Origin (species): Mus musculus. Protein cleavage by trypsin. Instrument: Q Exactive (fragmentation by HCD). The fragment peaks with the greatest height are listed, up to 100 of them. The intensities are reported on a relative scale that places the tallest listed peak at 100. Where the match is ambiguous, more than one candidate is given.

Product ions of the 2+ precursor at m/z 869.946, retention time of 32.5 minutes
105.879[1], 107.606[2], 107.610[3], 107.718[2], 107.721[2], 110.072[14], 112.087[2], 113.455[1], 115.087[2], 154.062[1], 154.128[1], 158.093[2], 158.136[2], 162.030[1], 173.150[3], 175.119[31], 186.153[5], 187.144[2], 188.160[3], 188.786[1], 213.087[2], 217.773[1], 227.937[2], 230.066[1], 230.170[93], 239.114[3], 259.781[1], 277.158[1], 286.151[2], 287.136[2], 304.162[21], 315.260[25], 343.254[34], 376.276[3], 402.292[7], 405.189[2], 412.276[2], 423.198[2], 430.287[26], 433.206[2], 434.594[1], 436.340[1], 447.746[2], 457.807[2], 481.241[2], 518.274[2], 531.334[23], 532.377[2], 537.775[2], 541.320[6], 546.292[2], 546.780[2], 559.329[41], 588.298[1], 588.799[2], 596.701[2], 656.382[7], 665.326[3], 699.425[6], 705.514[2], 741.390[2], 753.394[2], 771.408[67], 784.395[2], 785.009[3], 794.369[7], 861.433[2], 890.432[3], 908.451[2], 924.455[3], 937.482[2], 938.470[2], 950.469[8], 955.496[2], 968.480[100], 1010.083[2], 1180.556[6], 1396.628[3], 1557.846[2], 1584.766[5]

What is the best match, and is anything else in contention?
(tmt)-LSEPDPSHTLEER - very strong, 99%

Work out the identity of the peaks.
968.480 → y8
230.170 → intact tag
771.408 → b5
559.329 → b3
343.254 → b1
175.119 → y1
430.287 → b2
315.260 → a1
531.334 → a3
304.162 → y2
110.072 → H immonium
950.469 → y8-H2O
402.292 → a2
656.382 → b4
541.320 → b3-H2O
1180.556 → y10
1396.628 → y12
665.326 → internal PSHTLE
239.114 → internal HT
423.198 → internal PSHT
937.482 → b7-H2O
861.433 → parent-NH3²⁺
784.395 → y6
588.799 → b9-H2O²⁺ isotope
112.087 → R-NH3 immonium
158.093 → y1-NH3
213.087 → internal PD
412.276 → b2-H2O
546.292 → y4
955.496 → b7
481.241 → internal HTLE
753.394 → b5-H2O
286.151 → y2-H2O
287.136 → y2-NH3
546.780 → b8²⁺
537.775 → b8-H2O²⁺
433.206 → y3
588.298 → b9-H2O²⁺

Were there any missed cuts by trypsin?
There are none.